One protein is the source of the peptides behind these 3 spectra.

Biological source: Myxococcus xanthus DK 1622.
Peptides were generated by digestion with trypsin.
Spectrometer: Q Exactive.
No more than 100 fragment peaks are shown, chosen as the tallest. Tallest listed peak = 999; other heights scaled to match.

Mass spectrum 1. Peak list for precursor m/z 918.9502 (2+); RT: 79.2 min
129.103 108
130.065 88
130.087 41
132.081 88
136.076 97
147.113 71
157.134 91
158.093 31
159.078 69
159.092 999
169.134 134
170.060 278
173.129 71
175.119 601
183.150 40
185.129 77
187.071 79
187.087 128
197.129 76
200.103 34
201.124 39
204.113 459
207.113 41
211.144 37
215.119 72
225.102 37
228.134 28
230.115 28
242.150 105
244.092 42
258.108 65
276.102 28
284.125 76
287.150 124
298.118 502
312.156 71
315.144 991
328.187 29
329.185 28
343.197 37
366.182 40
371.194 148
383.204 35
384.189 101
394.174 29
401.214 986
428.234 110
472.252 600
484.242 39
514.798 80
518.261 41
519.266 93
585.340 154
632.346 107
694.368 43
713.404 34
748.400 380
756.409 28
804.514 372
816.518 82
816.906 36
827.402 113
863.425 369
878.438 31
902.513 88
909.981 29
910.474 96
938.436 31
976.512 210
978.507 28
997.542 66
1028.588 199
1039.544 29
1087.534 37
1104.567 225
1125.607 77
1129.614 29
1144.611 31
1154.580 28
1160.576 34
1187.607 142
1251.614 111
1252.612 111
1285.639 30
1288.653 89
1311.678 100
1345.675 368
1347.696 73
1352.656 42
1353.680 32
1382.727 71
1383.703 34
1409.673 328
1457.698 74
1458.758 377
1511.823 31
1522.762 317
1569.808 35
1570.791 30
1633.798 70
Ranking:
#1 WQLGTM[Oxidation]QLDYLAPER | very strong
Fragment matches: 175.119 = y1+, 401.214 = y3+, 472.252 = y4+, 585.340 = y5+, 748.400 = y6+, 863.425 = y7+, 976.512 = y8+, 1104.567 = y9+, 1251.614 = y10+, 1352.656 = y11+, 1409.673 = y12+, 1522.762 = y13+, 315.144 = b2+, 428.234 = b3+, 158.093 = y1-NH3+, 383.204 = y3-H2O+, 384.189 = y3-NH3+, 1087.534 = y9-NH3+, 1187.607 = y10-CH4SO+, 1288.653 = y11-CH4SO+, 1345.675 = y12-CH4SO+, 1458.758 = y13-CH4SO+, 1633.798 = y14-NH3+, 816.906 = y14-H2O++, 298.118 = b2-NH3+, 910.474 = b8-CH4SO+, 287.150 = a2+, 157.134 = internal LA-CO, 159.078 = internal GT, 185.129 = internal LA, 242.150 = internal QL, 276.102 = internal M[Oxidation]Q, 136.076 = Imm-Y, 159.092 = Imm-W, 1252.612 = y10+ iso1

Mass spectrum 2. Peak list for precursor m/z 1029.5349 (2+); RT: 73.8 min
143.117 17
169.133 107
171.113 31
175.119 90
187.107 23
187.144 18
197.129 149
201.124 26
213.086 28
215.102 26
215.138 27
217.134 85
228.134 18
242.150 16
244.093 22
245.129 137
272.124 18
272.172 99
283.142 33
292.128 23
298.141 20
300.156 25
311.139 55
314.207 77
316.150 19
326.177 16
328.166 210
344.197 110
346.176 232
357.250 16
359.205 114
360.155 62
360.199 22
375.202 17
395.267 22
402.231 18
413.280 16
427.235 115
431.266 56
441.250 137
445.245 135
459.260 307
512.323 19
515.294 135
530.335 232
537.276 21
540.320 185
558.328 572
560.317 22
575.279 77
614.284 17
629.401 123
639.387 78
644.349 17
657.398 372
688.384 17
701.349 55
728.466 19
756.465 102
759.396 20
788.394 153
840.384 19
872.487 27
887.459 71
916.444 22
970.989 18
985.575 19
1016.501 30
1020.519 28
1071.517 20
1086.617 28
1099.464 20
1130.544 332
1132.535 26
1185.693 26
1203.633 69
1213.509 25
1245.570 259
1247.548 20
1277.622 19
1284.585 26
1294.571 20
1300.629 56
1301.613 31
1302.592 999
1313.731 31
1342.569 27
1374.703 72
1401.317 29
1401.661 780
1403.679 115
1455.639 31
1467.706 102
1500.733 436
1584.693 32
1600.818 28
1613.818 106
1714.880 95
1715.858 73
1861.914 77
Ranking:
#1 VPFTLVVGDNEVSGEGVSPR | strong
Fragment matches: 175.119 = y1+, 272.172 = y2+, 359.205 = y3+, 515.294 = y5+, 788.394 = y8+, 887.459 = y9+, 1016.501 = y10+, 1130.544 = y11+, 1245.570 = y12+, 1302.592 = y13+, 1401.661 = y14+, 1500.733 = y15+, 1613.818 = y16+, 1861.914 = y18+, 197.129 = b2+, 344.197 = b3+, 445.245 = b4+, 558.328 = b5+, 657.398 = b6+, 756.465 = b7+, 441.250 = y4-NH3+, 614.284 = y12-H2O++, 1284.585 = y13-H2O+, 970.989 = y19-H2O++, 427.235 = b4-H2O+, 540.320 = b5-H2O+, 639.387 = b6-H2O+, 169.133 = a2+, 530.335 = a5+, 629.401 = a6+, 728.466 = a7+, 1020.519 = precursor-H2O++, 187.107 = internal VS, 187.144 = internal TL-CO, 215.138 = internal TL, 217.134 = internal PF-CO, 244.093 = internal NE, 245.129 = internal PF, 272.124 = internal VGD, 298.141 = internal EVS-H2O, 314.207 = internal TLV, 316.150 = internal EVS, 328.166 = internal PFT-H2O, 346.176 = internal PFT, 459.260 = internal PFTL

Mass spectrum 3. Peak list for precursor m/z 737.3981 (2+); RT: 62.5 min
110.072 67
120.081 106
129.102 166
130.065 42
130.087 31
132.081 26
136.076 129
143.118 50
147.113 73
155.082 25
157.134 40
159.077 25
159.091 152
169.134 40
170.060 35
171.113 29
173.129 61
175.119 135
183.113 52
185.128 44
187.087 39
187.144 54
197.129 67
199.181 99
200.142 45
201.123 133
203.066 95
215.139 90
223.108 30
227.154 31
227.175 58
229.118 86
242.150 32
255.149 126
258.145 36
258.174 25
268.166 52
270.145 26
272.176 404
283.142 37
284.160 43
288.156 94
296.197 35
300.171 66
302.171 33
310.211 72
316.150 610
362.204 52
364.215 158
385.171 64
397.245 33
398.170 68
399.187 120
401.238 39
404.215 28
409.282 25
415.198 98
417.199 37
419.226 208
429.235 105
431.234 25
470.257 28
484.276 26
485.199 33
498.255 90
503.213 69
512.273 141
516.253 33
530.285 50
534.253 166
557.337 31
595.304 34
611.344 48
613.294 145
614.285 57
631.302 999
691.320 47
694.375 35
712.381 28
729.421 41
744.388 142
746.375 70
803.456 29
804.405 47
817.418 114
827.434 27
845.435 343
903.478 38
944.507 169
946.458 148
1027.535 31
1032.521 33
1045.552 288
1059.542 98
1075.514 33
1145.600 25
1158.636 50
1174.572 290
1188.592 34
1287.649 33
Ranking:
#1 SDIITVTLPDGSQK | strong
Fragment matches: 147.113 = y1+, 362.204 = y3+, 419.226 = y4+, 534.253 = y5+, 631.302 = y6+, 744.388 = y7+, 845.435 = y8+, 944.507 = y9+, 1045.552 = y10+, 1158.636 = y11+, 203.066 = b2+, 316.150 = b3+, 429.235 = b4+, 530.285 = b5+, 129.102 = y1-H2O+, 130.087 = y1-NH3+, 258.145 = y2-NH3+, 613.294 = y6-H2O+, 827.434 = y8-H2O+, 1027.535 = y10-H2O+, 512.273 = b5-H2O+, 611.344 = b6-H2O+, 712.381 = b7-H2O+, 288.156 = a3+, 401.238 = a4+, 173.129 = internal TV-CO, 183.113 = internal TV-H2O, 187.144 = internal IT-CO, 197.129 = internal IT-H2O, 199.181 = internal II-CO, 201.123 = internal TV, 215.139 = internal IT, 227.175 = internal II, 229.118 = internal DI, 284.160 = internal TVT-H2O, 302.171 = internal TVT, 485.199 = internal PDGSQ

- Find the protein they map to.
  Threonine--tRNA ligase (thrS, Q1D6E3).

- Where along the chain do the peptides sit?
  SDIITVTLPDGSQK (2-15), WQLGTMQLDYLAPER (485-499), VPFTLVVGDNEVSGEGVSPR (597-616).

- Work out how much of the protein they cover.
  A total of 49 of 642 residues (8%).